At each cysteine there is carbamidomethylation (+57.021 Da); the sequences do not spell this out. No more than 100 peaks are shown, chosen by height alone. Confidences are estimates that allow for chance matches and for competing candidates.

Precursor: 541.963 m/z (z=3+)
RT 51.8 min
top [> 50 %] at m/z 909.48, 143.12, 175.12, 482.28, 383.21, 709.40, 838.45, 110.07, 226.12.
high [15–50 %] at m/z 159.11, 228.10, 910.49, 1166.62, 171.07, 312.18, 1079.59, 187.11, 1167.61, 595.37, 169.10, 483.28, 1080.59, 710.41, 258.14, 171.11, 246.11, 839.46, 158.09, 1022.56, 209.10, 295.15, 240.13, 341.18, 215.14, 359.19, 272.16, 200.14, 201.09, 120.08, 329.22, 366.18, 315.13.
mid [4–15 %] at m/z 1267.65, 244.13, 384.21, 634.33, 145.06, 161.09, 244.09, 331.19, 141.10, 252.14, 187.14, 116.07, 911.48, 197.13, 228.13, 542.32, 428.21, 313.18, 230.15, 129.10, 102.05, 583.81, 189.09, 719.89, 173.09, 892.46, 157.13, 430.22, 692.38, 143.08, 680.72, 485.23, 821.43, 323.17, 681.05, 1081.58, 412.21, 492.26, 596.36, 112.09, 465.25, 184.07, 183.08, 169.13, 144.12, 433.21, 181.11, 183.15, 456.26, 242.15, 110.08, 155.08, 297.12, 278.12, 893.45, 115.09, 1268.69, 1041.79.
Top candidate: VSGITSGLAENIVAHR [99%]
PTMs: none; Chemical formula: C69H118N22O23; Calculated mass: 1622.8740 Da; Explained intensity: 87%; Bond coverage: 14 of 15; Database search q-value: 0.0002; From protein: Transcriptional accessory protein (SCO6743, Q9X7P9); Residues: 511-526; Protein's organism: Streptomyces coelicolor; Measured neutral mass: 1622.867 Da; Residues whose order the peaks leave open: V1-S2
Fragment annotation:
175.12  y1
312.18  y2
383.21  y3
482.28  y4
595.37  y5
709.40  y6
838.45  y7
909.48  y8
1022.56  y9
1079.59  y10
1166.62  y11
583.81  y11(2+)
634.33  y12(2+)
187.11  b2
244.13  b3
158.09  y1-NH3
295.15  y2-NH3
366.18  y3-NH3
465.25  y4-NH3
692.38  y6-NH3
892.46  y8-NH3
169.10  b2-H2O
226.12  b3-H2O
159.11  a2
143.12  int. GI-CO
145.06  int. SG
161.09  int. TS-CO
171.07  int. TS-H2O
171.11  int. GI
173.09  int. AE-CO
181.11  int. AH-CO
183.08  int. AE-H2O
187.14  int. IT-CO
189.09  int. TS
197.13  int. IT-H2O
200.14  int. NI-CO
201.09  int. AE
209.10  int. AH
215.14  int. IT
228.10  int. TSG-H2O
228.13  int. NI
240.13  int. SGI-H2O
242.15  int. GLA
244.09  int. EN
246.11  int. TSG
258.14  int. SGI
272.16  int. GIT
297.12  int. AEN-H2O
315.13  int. AEN
359.19  int. SGIT
428.21  int. LAEN
102.05  imm E
110.07  imm H
112.09  imm R-NH3
144.12  int. GI-CO M+1
313.18  y2 M+1
384.21  y3 M+1
483.28  y4 M+1
710.41  y6 M+1
839.46  y7 M+1
910.49  y8 M+1
911.48  y8 M+2
1080.59  y10 M+1
1167.61  y11 M+1

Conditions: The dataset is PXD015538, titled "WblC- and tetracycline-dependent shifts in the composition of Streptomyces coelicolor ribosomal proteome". The biological source of the sample is Streptomyces coelicolor A3(2). Conditions of this sample: strain: A3(2); material: 70S ribosome fraction; genotype: wild type; treatment: untreated. Digestion: trypsin. Recorded with HCD fragmentation (instrument: Q Exactive).